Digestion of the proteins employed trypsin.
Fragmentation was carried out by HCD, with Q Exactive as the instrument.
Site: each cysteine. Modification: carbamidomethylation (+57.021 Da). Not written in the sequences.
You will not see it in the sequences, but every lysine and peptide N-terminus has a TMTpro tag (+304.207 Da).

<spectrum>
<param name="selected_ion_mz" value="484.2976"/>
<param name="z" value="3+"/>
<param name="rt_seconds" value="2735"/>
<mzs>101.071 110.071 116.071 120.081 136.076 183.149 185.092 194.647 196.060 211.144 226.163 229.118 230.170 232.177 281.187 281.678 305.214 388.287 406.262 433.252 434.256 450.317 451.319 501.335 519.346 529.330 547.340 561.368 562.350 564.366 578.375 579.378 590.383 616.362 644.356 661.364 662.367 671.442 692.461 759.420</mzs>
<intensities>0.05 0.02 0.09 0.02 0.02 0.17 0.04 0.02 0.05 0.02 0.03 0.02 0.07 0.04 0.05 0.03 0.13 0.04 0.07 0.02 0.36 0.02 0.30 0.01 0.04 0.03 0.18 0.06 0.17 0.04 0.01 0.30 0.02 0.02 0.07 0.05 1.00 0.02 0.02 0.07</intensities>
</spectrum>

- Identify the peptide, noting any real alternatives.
  ELDPIQK
Conf.: secure, 99%

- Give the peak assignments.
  [(451.32, "y1"), (226.16, "y1++"), (579.38, "y2"), (692.46, "y3"), (434.26, "b1"), (547.34, "b2"), (662.37, "b3"), (759.42, "b4"), (561.37, "y2-H2O"), (562.35, "y2-NH3"), (281.68, "y2-NH3++"), (529.33, "b2-H2O"), (644.36, "b3-H2O"), (406.26, "a1"), (519.35, "a2"), (183.15, "int PI-CO"), (211.14, "int PI"), (229.12, "int LD"), (101.07, "Q immonium"), (305.21, "cleaved tag")]

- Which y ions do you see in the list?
  y1, y2 and y3.

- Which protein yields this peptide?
  ATP synthase peripheral stalk subunit F6, mitochondrial (ATP5PF, P18859), residues 35 to 41.

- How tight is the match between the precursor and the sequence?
  Referenced to the computed m/z of 484.2969, the error is +1.5 ppm.